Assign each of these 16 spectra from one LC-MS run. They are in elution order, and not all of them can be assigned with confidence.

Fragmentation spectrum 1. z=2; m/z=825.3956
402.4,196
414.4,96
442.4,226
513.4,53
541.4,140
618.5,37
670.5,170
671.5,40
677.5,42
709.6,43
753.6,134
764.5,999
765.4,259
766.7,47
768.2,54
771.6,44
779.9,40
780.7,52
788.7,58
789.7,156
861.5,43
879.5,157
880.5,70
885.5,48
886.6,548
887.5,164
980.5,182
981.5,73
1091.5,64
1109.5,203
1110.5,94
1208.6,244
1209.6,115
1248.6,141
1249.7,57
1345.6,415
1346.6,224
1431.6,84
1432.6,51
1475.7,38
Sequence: (itraq8)-HVETN(deam)SC(cam)DVQR (probable, 95%)
Mass error: -0.9 ppm
Explained intensity: 78%
Protein match: Villin-1 (Vil1, A6JVU7)
Position in protein: 128-138
Measured neutral mass: 1648.777 Da
Annotation:
402.4,196 <y3>
414.4,96 <a1>
442.4,226 <b1>
513.4,53 <a2>
541.4,140 <b2>
618.5,37 <n/a>
670.5,170 <b3>
671.5,40 <b3 iso1>
677.5,42 <y5>
709.6,43 <n/a>
753.6,134 <b4-H2O>
764.5,999 <y6>
765.4,259 <y6 iso1>
766.7,47 <n/a>
768.2,54 <n/a>
771.6,44 <b4>
779.9,40 <n/a>
780.7,52 <n/a>
788.7,58 <n/a>
789.7,156 <n/a>
861.5,43 <y7-H2O>
879.5,157 <y7>
880.5,70 <y7 iso1>
885.5,48 <n/a>
886.6,548 <b5>
887.5,164 <b5 iso1>
980.5,182 <y8>
981.5,73 <y8 iso1>
1091.5,64 <y9-H2O>
1109.5,203 <y9>
1110.5,94 <y9 iso1>
1208.6,244 <y10>
1209.6,115 <y10 iso1>
1248.6,141 <b8>
1249.7,57 <b8 iso1>
1345.6,415 <n/a>
1346.6,224 <n/a>
1431.6,84 <n/a>
1432.6,51 <n/a>
1475.7,38 <b10>

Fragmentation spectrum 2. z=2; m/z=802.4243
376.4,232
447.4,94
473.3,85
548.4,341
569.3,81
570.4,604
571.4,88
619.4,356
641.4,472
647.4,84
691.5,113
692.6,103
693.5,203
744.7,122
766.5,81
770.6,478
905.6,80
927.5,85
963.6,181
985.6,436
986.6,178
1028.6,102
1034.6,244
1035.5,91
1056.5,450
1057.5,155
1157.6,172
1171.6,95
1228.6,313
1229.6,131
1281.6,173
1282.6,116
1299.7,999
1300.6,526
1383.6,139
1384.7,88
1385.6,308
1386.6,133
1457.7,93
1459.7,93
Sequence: (itraq8)-AAGDASQEPK(itraq8) plus a sodium ion in place of a proton (+21.982 Da), site not determined (probable, 90%)
Measured neutral mass: 1602.834 Da
Annotation:
376.4,232 <b1>
447.4,94 <b2>
473.3,85 <n/a>
548.4,341 <y2>
569.3,81 <n/a>
570.4,604 <y8-H2O++>
571.4,88 <n/a>
619.4,356 <b4>
641.4,472 <n/a>
647.4,84 <n/a>
691.5,113 <n/a>
692.6,103 <n/a>
693.5,203 <n/a>
744.7,122 <n/a>
766.5,81 <n/a>
770.6,478 <n/a>
905.6,80 <b7>
927.5,85 <n/a>
963.6,181 <n/a>
985.6,436 <y6>
986.6,178 <y6 iso1>
1028.6,102 <n/a>
1034.6,244 <n/a>
1035.5,91 <n/a>
1056.5,450 <b8>
1057.5,155 <b8 iso1>
1157.6,172 <y8>
1171.6,95 <n/a>
1228.6,313 <y9>
1229.6,131 <y9 iso1>
1281.6,173 <n/a>
1282.6,116 <n/a>
1299.7,999 <n/a>
1300.6,526 <n/a>
1383.6,139 <n/a>
1384.7,88 <n/a>
1385.6,308 <n/a>
1386.6,133 <n/a>
1457.7,93 <n/a>
1459.7,93 <n/a>

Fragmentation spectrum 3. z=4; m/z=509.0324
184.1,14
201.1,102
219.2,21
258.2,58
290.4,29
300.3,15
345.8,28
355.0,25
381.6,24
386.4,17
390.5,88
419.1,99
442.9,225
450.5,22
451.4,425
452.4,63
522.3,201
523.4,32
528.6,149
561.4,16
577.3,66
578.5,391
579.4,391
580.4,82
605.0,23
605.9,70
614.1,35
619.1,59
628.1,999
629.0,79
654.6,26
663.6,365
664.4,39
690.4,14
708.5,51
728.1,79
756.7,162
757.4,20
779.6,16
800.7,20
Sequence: (itraq8)-VHAEN(deam)GELVAEGAK(itraq8) (favoured, 80%); else anything else (outside chance, 20%)
Measured neutral mass: 2032.100 Da
Annotation:
184.1,14 <n/a>
201.1,102 <n/a>
219.2,21 <n/a>
258.2,58 <n/a>
290.4,29 <y3++>
300.3,15 <n/a>
345.8,28 <n/a>
355.0,25 <y4++>
381.6,24 <n/a>
386.4,17 <n/a>
390.5,88 <y5++>
419.1,99 <n/a>
442.9,225 <n/a>
450.5,22 <n/a>
451.4,425 <y1>
452.4,63 <y1 iso1>
522.3,201 <n/a>
523.4,32 <n/a>
528.6,149 <n/a>
561.4,16 <n/a>
577.3,66 <n/a>
578.5,391 <b8++>
579.4,391 <n/a>
580.4,82 <n/a>
605.0,23 <n/a>
605.9,70 <n/a>
614.1,35 <n/a>
619.1,59 <b9-H2O++>
628.1,999 <b9++>
629.0,79 <n/a>
654.6,26 <n/a>
663.6,365 <b10++>
664.4,39 <n/a>
690.4,14 <n/a>
708.5,51 <y4>
728.1,79 <b11++>
756.7,162 <b12++>
757.4,20 <n/a>
779.6,16 <n/a>
800.7,20 <n/a>

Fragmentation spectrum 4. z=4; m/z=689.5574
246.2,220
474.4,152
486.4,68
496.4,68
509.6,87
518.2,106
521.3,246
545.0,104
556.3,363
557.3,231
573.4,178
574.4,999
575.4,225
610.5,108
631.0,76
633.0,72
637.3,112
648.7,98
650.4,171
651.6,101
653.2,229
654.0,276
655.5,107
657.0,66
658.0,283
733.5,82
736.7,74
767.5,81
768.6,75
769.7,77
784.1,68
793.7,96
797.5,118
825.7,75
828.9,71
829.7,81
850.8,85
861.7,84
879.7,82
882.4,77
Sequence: (itraq8)-TDEM(ox)HTALM(diox)EAC(cam)MDGHVEVAR (uncertain, 45%); else (itraq8)-TDEM(ox)HTALMEAC(cam)M(diox)DGHVEVAR (uncertain, 40%); else anything else (outside chance, 15%)
Measured neutral mass: 2754.200 Da
Annotation, assuming the first:
246.2,220 <y2>
474.4,152 <y4>
486.4,68 <n/a>
496.4,68 <n/a>
509.6,87 <n/a>
518.2,106 <b6++>
521.3,246 <b2>
545.0,104 <n/a>
556.3,363 <y5-NH3>
557.3,231 <n/a>
573.4,178 <y5>
574.4,999 <y15+++>
575.4,225 <n/a>
610.5,108 <b8++>
631.0,76 <n/a>
633.0,72 <n/a>
637.3,112 <n/a>
648.7,98 <n/a>
650.4,171 <b3>
651.6,101 <n/a>
653.2,229 <n/a>
654.0,276 <y17+++>
655.5,107 <n/a>
657.0,66 <n/a>
658.0,283 <n/a>
733.5,82 <n/a>
736.7,74 <n/a>
767.5,81 <y7>
768.6,75 <n/a>
769.7,77 <n/a>
784.1,68 <y20+++>
793.7,96 <n/a>
797.5,118 <b4>
825.7,75 <y14++>
828.9,71 <n/a>
829.7,81 <n/a>
850.8,85 <n/a>
861.7,84 <n/a>
879.7,82 <n/a>
882.4,77 <y8>

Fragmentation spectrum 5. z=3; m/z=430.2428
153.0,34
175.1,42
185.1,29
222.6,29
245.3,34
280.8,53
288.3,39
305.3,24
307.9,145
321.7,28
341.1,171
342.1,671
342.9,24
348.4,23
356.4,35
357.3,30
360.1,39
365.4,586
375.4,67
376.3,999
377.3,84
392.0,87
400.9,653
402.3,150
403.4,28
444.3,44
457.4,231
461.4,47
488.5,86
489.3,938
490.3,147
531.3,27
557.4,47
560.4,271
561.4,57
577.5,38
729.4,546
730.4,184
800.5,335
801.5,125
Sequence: (itraq8)-ALADT(-h2o)ENLR (uncertain, 55%); else (itraq8)-ALAD(-h2o)TENLR (outside chance, 30%)
Protein match: GrpE protein homolog 1, mitochondrial (Grpel1, P97576)
Position in protein: 81-89
Measured neutral mass: 1287.707 Da
Annotation, assuming the first:
153.0,34 <n/a>
175.1,42 <y1>
185.1,29 <n/a>
222.6,29 <n/a>
245.3,34 <n/a>
280.8,53 <n/a>
288.3,39 <y2>
305.3,24 <n/a>
307.9,145 <y5++>
321.7,28 <n/a>
341.1,171 <n/a>
342.1,671 <n/a>
342.9,24 <n/a>
348.4,23 <a1>
356.4,35 <n/a>
357.3,30 <n/a>
360.1,39 <n/a>
365.4,586 <y6++>
375.4,67 <n/a>
376.3,999 <b1>
377.3,84 <b1 iso1>
392.0,87 <n/a>
400.9,653 <y7++>
402.3,150 <y3>
403.4,28 <y3 iso1>
444.3,44 <b6++>
457.4,231 <y8++>
461.4,47 <a2>
488.5,86 <n/a>
489.3,938 <b2>
490.3,147 <b2 iso1>
531.3,27 <y4>
557.4,47 <n/a>
560.4,271 <b3>
561.4,57 <b3 iso1>
577.5,38 <n/a>
729.4,546 <y6>
730.4,184 <y6 iso1>
800.5,335 <y7>
801.5,125 <y7 iso1>

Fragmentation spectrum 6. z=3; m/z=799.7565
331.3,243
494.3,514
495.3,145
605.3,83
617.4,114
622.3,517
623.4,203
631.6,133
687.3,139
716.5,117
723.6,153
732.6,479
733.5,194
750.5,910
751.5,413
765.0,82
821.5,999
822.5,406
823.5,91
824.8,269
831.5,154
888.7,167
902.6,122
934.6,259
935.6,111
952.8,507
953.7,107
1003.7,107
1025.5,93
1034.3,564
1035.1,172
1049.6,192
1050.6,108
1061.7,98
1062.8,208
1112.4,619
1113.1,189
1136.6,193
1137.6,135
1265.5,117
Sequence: LAK(itraq8)VDATEESDLAQQYGVR (secure, 99%)
Mass error: -0.6 ppm
Explained intensity: 87%
Protein match: Protein disulfide-isomerase (P4hb, P04785)
Position in protein: 81-99
Measured neutral mass: 2396.248 Da
Annotation:
331.3,243 <y3>
494.3,514 <y4>
495.3,145 <y4 iso1>
605.3,83 <y5-NH3>
617.4,114 <b3>
622.3,517 <y5>
623.4,203 <y5 iso1>
631.6,133 <b9++>
687.3,139 <n/a>
716.5,117 <b4>
723.6,153 <n/a>
732.6,479 <b11++>
733.5,194 <n/a>
750.5,910 <y6>
751.5,413 <y6 iso1>
765.0,82 <n/a>
821.5,999 <y7>
822.5,406 <y7 iso1>
823.5,91 <n/a>
824.8,269 <b13++>
831.5,154 <b5>
888.7,167 <b14++>
902.6,122 <b6>
934.6,259 <y8>
935.6,111 <y8 iso1>
952.8,507 <b15++>
953.7,107 <n/a>
1003.7,107 <b7>
1025.5,93 <n/a>
1034.3,564 <b16++>
1035.1,172 <n/a>
1049.6,192 <y9>
1050.6,108 <y9 iso1>
1061.7,98 <n/a>
1062.8,208 <b17++>
1112.4,619 <b18++>
1113.1,189 <n/a>
1136.6,193 <y10>
1137.6,135 <y10 iso1>
1265.5,117 <y11>

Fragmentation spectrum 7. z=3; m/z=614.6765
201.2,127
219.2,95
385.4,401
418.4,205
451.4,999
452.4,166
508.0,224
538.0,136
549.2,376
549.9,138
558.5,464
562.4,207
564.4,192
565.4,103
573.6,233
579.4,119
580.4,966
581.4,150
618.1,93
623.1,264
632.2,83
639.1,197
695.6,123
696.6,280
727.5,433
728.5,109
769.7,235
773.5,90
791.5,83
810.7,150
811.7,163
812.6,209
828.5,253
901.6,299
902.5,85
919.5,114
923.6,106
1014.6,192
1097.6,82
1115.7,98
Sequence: no confident match
Measured neutral mass: 1841.008 Da

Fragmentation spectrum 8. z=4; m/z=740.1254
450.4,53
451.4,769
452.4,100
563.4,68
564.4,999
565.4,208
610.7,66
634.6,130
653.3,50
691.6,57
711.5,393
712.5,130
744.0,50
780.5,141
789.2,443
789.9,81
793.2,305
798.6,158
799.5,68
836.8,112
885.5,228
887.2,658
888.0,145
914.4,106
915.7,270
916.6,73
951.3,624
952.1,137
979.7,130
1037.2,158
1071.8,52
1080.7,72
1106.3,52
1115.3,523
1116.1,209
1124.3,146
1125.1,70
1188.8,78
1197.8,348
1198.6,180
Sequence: (itraq8)-NFTIPDHDNW(diox)PVGAGDSSFIK(itraq8) (probable, 85%); else anything else (outside chance, 15%)
Mass error: -3.1 ppm
Explained intensity: 76%
Protein match: Peroxisomal trans-2-enoyl-CoA reductase (Pecr, Q9WVK3)
Position in protein: 271-291
Measured neutral mass: 2956.472 Da
Annotation:
450.4,53 <n/a>
451.4,769 <y1>
452.4,100 <y1 iso1>
563.4,68 <n/a>
564.4,999 <y2>
565.4,208 <y2 iso1>
610.7,66 <n/a>
634.6,130 <n/a>
653.3,50 <n/a>
691.6,57 <y11++>
711.5,393 <y3>
712.5,130 <y3 iso1>
744.0,50 <n/a>
780.5,141 <b4>
789.2,443 <b10++>
789.9,81 <n/a>
793.2,305 <n/a>
798.6,158 <y4>
799.5,68 <y4 iso1>
836.8,112 <n/a>
885.5,228 <y5>
887.2,658 <b12++>
888.0,145 <n/a>
914.4,106 <n/a>
915.7,270 <b13++>
916.6,73 <n/a>
951.3,624 <b14++>
952.1,137 <n/a>
979.7,130 <b15++>
1037.2,158 <b16++>
1071.8,52 <n/a>
1080.7,72 <n/a>
1106.3,52 <n/a>
1115.3,523 <b18-H2O++>
1116.1,209 <n/a>
1124.3,146 <b18++>
1125.1,70 <n/a>
1188.8,78 <n/a>
1197.8,348 <b19++>
1198.6,180 <n/a>

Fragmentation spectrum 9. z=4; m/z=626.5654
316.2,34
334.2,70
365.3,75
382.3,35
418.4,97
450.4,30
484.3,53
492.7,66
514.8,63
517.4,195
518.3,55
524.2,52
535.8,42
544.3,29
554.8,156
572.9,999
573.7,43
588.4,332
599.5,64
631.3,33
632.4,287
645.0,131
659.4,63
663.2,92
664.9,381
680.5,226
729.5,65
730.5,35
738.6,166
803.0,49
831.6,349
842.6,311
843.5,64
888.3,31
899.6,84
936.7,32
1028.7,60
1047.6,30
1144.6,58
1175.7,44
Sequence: (itraq8)-LVDPLGEM(ox)LAPSW(diox)EEHATR (probable, 85%); else anything else (outside chance, 15%)
Mass error: -1.7 ppm
Explained intensity: 87%
Protein match: Phosphoacetylglucosamine mutase (Pgm3, A6I1U8)
Position in protein: 75-93
Measured neutral mass: 2502.232 Da
Annotation:
316.2,34 <n/a>
334.2,70 <n/a>
365.3,75 <n/a>
382.3,35 <n/a>
418.4,97 <b1>
450.4,30 <n/a>
484.3,53 <y4>
492.7,66 <n/a>
514.8,63 <n/a>
517.4,195 <b2>
518.3,55 <b2 iso1>
524.2,52 <y8++>
535.8,42 <n/a>
544.3,29 <n/a>
554.8,156 <y14+++>
572.9,999 <y9++>
573.7,43 <n/a>
588.4,332 <b8++>
599.5,64 <y10-H2O++>
631.3,33 <n/a>
632.4,287 <b3>
645.0,131 <b9++>
659.4,63 <n/a>
663.2,92 <y17+++>
664.9,381 <y11++>
680.5,226 <b10++>
729.5,65 <b4>
730.5,35 <b4 iso1>
738.6,166 <y12++>
803.0,49 <y13++>
831.6,349 <y14++>
842.6,311 <b5>
843.5,64 <b5 iso1>
888.3,31 <n/a>
899.6,84 <b6>
936.7,32 <n/a>
1028.7,60 <b7>
1047.6,30 <y8>
1144.6,58 <y9>
1175.7,44 <b8>

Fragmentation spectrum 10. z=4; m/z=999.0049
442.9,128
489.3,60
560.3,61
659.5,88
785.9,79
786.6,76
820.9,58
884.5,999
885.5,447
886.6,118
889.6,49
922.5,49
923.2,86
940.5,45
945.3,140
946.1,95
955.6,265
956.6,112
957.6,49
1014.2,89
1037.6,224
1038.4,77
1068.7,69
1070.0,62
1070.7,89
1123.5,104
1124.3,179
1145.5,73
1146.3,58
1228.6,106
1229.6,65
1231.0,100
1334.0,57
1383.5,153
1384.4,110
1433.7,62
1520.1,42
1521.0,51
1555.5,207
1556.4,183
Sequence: (itraq8)-ILQSTAGK(itraq8)YC(cam)VGDEVSM(diox)ADVC(cam)LAPQVANAER (outside chance, 35%); else anything else (favoured, 65%)
Measured neutral mass: 3991.990 Da
Annotation:
442.9,128 <y8++>
489.3,60 <y4>
560.3,61 <y5>
659.5,88 <b3 or y6>
785.9,79 <b9++>
786.6,76 <n/a>
820.9,58 <n/a>
884.5,999 <y8>
885.5,447 <y8 iso1>
886.6,118 <n/a>
889.6,49 <n/a>
922.5,49 <n/a>
923.2,86 <y17-H2O++>
940.5,45 <n/a>
945.3,140 <n/a>
946.1,95 <n/a>
955.6,265 <y9>
956.6,112 <y9 iso1>
957.6,49 <n/a>
1014.2,89 <n/a>
1037.6,224 <n/a>
1038.4,77 <n/a>
1068.7,69 <y10>
1070.0,62 <n/a>
1070.7,89 <n/a>
1123.5,104 <n/a>
1124.3,179 <n/a>
1145.5,73 <n/a>
1146.3,58 <n/a>
1228.6,106 <y11>
1229.6,65 <y11 iso1>
1231.0,100 <n/a>
1334.0,57 <b19++>
1383.5,153 <b20++>
1384.4,110 <n/a>
1433.7,62 <n/a>
1520.1,42 <b22++>
1521.0,51 <n/a>
1555.5,207 <b23++>
1556.4,183 <n/a>

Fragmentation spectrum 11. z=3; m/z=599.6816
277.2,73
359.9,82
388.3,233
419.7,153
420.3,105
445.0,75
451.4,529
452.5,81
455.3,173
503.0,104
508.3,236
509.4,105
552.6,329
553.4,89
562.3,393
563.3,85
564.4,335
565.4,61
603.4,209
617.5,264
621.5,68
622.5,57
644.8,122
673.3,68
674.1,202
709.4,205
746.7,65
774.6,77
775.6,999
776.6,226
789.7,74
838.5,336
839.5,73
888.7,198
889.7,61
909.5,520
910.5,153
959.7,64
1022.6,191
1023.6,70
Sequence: (itraq8)-DAAFEALGT(-h2o)ALK(itraq8) (probable, 85%); else anything else (outside chance, 15%)
Mass error: -3.6 ppm
Explained intensity: 77%
Protein match: Cytoskeleton-associated protein 5 (Ckap5, A0A8I6ALB1)
Position in protein: 457-468
Measured neutral mass: 1796.023 Da
Annotation:
277.2,73 <n/a>
359.9,82 <y4++>
388.3,233 <y5++>
419.7,153 <n/a>
420.3,105 <b1>
445.0,75 <y6++>
451.4,529 <y1>
452.5,81 <y1 iso1>
455.3,173 <b6++>
503.0,104 <b7-H2O++>
508.3,236 <n/a>
509.4,105 <n/a>
552.6,329 <n/a>
553.4,89 <n/a>
562.3,393 <b3>
563.3,85 <b3 iso1>
564.4,335 <y2>
565.4,61 <y2 iso1>
603.4,209 <n/a>
617.5,264 <b10++ or y3-H2O>
621.5,68 <n/a>
622.5,57 <n/a>
644.8,122 <n/a>
673.3,68 <n/a>
674.1,202 <b11++>
709.4,205 <b4>
746.7,65 <n/a>
774.6,77 <n/a>
775.6,999 <y5>
776.6,226 <y5 iso1>
789.7,74 <n/a>
838.5,336 <b5>
839.5,73 <b5 iso1>
888.7,198 <y6>
889.7,61 <y6 iso1>
909.5,520 <b6>
910.5,153 <b6 iso1>
959.7,64 <y7>
1022.6,191 <b7>
1023.6,70 <b7 iso1>

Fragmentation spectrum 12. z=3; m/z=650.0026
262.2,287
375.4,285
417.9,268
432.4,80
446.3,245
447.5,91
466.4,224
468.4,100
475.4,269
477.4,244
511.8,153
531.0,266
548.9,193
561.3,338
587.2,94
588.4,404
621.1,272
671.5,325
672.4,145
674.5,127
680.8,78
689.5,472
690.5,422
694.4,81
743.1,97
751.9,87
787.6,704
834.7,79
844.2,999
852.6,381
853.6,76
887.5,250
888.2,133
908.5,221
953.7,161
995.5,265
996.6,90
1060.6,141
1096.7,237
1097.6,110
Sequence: (itraq8)-GLLTYTSW(diox)EDALSR (probable, 90%)
Mass error: -1.7 ppm
Explained intensity: 77%
Protein match: NADH-ubiquinone oxidoreductase 75 kDa subunit, mitochondrial (Ndufs1, Q66HF1)
Position in protein: 312-325
Measured neutral mass: 1946.986 Da
Annotation:
262.2,287 <y2>
375.4,285 <y3>
417.9,268 <n/a>
432.4,80 <n/a>
446.3,245 <y4>
447.5,91 <y4 iso1>
466.4,224 <n/a>
468.4,100 <n/a>
475.4,269 <b2>
477.4,244 <b6++>
511.8,153 <n/a>
531.0,266 <n/a>
548.9,193 <y9++>
561.3,338 <y5>
587.2,94 <n/a>
588.4,404 <b3>
621.1,272 <b8-H2O++>
671.5,325 <b4-H2O>
672.4,145 <n/a>
674.5,127 <n/a>
680.8,78 <y11++>
689.5,472 <b4>
690.5,422 <n/a>
694.4,81 <b9++>
743.1,97 <b10-H2O++>
751.9,87 <b10++>
787.6,704 <b11++>
834.7,79 <b5-H2O>
844.2,999 <b12++>
852.6,381 <b5>
853.6,76 <b5 iso1>
887.5,250 <b13++>
888.2,133 <n/a>
908.5,221 <y7>
953.7,161 <b6>
995.5,265 <y8>
996.6,90 <y8 iso1>
1060.6,141 <n/a>
1096.7,237 <y9>
1097.6,110 <y9 iso1>

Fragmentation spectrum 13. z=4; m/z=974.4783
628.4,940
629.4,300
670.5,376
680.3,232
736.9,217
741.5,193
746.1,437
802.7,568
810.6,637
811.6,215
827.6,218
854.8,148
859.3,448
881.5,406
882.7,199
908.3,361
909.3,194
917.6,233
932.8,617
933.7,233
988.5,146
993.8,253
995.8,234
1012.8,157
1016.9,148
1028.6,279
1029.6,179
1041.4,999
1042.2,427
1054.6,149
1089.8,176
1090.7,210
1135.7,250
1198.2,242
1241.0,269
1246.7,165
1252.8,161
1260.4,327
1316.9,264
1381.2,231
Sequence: (itraq8)-DHLPPPGEETLILM(ox)C(cam)GPPPM(diox)IQFAC(cam)LPNLER (outside chance, 20%); else (itraq8)-DHLPPP(ox)GEETLILMC(cam)GPPPM(diox)IQFAC(cam)LPNLER (outside chance, 10%); else anything else (favoured, 70%)
Measured neutral mass: 3893.884 Da
Annotation, assuming the first:
628.4,940 <y5>
629.4,300 <y5 iso1>
670.5,376 <b3>
680.3,232 <n/a>
736.9,217 <n/a>
741.5,193 <y6>
746.1,437 <b11++>
802.7,568 <b12++>
810.6,637 <n/a>
811.6,215 <n/a>
827.6,218 <n/a>
854.8,148 <n/a>
859.3,448 <b13++ or y14++>
881.5,406 <n/a>
882.7,199 <n/a>
908.3,361 <y15++>
909.3,194 <n/a>
917.6,233 <n/a>
932.8,617 <b14++>
933.7,233 <n/a>
988.5,146 <n/a>
993.8,253 <n/a>
995.8,234 <n/a>
1012.8,157 <b15++>
1016.9,148 <y17++>
1028.6,279 <n/a>
1029.6,179 <n/a>
1041.4,999 <b16++>
1042.2,427 <n/a>
1054.6,149 <n/a>
1089.8,176 <b17++ or y18++>
1090.7,210 <n/a>
1135.7,250 <n/a>
1198.2,242 <n/a>
1241.0,269 <n/a>
1246.7,165 <n/a>
1252.8,161 <n/a>
1260.4,327 <n/a>
1316.9,264 <n/a>
1381.2,231 <n/a>

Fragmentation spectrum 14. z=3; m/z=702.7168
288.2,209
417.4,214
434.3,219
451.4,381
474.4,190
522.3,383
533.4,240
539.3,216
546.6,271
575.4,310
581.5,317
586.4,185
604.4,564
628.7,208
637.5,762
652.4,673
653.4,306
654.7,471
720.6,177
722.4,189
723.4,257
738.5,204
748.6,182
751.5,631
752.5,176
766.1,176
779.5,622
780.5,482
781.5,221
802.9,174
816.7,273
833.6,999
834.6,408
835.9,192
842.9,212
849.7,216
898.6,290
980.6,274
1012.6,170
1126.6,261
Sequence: (itraq8)-EVAFFNNFLT(-h2o)DAK(itraq8) (uncertain, 60%); else (itraq8)-EVAFFNNFLTD(-h2o)AK(itraq8) (outside chance, 20%); else anything else (outside chance, 20%)
Measured neutral mass: 2105.129 Da
Annotation, assuming the first:
288.2,209 <n/a>
417.4,214 <y5++>
434.3,219 <b1>
451.4,381 <y1>
474.4,190 <n/a>
522.3,383 <y2>
533.4,240 <b2>
539.3,216 <n/a>
546.6,271 <n/a>
575.4,310 <n/a>
581.5,317 <n/a>
586.4,185 <b3-H2O>
604.4,564 <b3>
628.7,208 <n/a>
637.5,762 <y3>
652.4,673 <n/a>
653.4,306 <n/a>
654.7,471 <n/a>
720.6,177 <y4>
722.4,189 <n/a>
723.4,257 <n/a>
738.5,204 <n/a>
748.6,182 <n/a>
751.5,631 <b4>
752.5,176 <b4 iso1>
766.1,176 <n/a>
779.5,622 <n/a>
780.5,482 <n/a>
781.5,221 <n/a>
802.9,174 <n/a>
816.7,273 <n/a>
833.6,999 <y5>
834.6,408 <y5 iso1>
835.9,192 <n/a>
842.9,212 <n/a>
849.7,216 <n/a>
898.6,290 <b5>
980.6,274 <y6>
1012.6,170 <b6>
1126.6,261 <b7>

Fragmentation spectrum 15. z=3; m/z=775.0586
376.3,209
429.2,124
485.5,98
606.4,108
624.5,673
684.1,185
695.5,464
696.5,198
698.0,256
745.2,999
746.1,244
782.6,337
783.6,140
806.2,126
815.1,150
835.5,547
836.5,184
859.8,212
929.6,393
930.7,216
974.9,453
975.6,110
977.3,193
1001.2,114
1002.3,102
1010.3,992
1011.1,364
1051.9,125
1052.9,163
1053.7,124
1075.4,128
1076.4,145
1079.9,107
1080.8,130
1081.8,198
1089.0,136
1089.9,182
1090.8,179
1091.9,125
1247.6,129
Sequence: not identified
Measured neutral mass: 2322.154 Da

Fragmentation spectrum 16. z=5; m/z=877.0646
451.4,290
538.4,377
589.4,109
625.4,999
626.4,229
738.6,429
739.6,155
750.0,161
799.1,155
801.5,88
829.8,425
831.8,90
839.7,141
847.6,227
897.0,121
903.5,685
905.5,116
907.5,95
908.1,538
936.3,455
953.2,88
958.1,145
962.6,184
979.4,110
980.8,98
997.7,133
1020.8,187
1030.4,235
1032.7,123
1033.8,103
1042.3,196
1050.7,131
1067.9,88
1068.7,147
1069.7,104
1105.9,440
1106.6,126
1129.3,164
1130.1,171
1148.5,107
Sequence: (itraq8)-EALLSSAVDHGSDEVK(itraq8)FWQDLM(ox)NIAGTTLSSK(itraq8) picked at isotope +3 (uncertain, 50%); else (itraq8)-EALLSSAVDHGSDEVK(itraq8)FW(ox)QDLMNIAGTTLSSK(itraq8) picked at isotope +3 (outside chance, 15%); else (itraq8)-EALLSSAVDHGSDEVK(itraq8)FWQDLM(ox)N(deam)IAGTTLSSK(itraq8) picked at isotope +2 (outside chance, 10%); else (itraq8)-EALLSSAVDH(ox)GSDEVK(itraq8)FWQDLMNIAGTTLSSK(itraq8) picked at isotope +3 (outside chance, 10%); else anything else (outside chance, 15%)
Protein match: T-complex protein 1 subunit beta (Cct2, Q5XIM9)
Position in protein: 139-170
Measured neutral mass: 4380.287 Da (M+3 peak)
Annotation, assuming the first:
451.4,290 <y1>
538.4,377 <y2>
589.4,109 <n/a>
625.4,999 <y3>
626.4,229 <y3 iso1>
738.6,429 <y4>
739.6,155 <y4 iso1>
750.0,161 <n/a>
799.1,155 <n/a>
801.5,88 <n/a>
829.8,425 <n/a>
831.8,90 <n/a>
839.7,141 <y5>
847.6,227 <n/a>
897.0,121 <n/a>
903.5,685 <b19+++>
905.5,116 <b6>
907.5,95 <n/a>
908.1,538 <b15++>
936.3,455 <n/a>
953.2,88 <n/a>
958.1,145 <n/a>
962.6,184 <n/a>
979.4,110 <n/a>
980.8,98 <n/a>
997.7,133 <y7>
1020.8,187 <n/a>
1030.4,235 <n/a>
1032.7,123 <n/a>
1033.8,103 <n/a>
1042.3,196 <n/a>
1050.7,131 <y8-H2O>
1067.9,88 <n/a>
1068.7,147 <y8>
1069.7,104 <y8 iso1>
1105.9,440 <n/a>
1106.6,126 <n/a>
1129.3,164 <n/a>
1130.1,171 <n/a>
1148.5,107 <n/a>

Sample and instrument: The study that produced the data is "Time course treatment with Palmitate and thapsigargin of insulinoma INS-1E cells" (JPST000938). Source species: Rattus rattus. The sample: material: INS-1E insulinoma cells; strain: INS-1E. Peptides were generated by digestion with trypsin. These are CID spectra acquired on LTQ Orbitrap Velos. The fragment scans are low resolution (about ±0.5 m/z).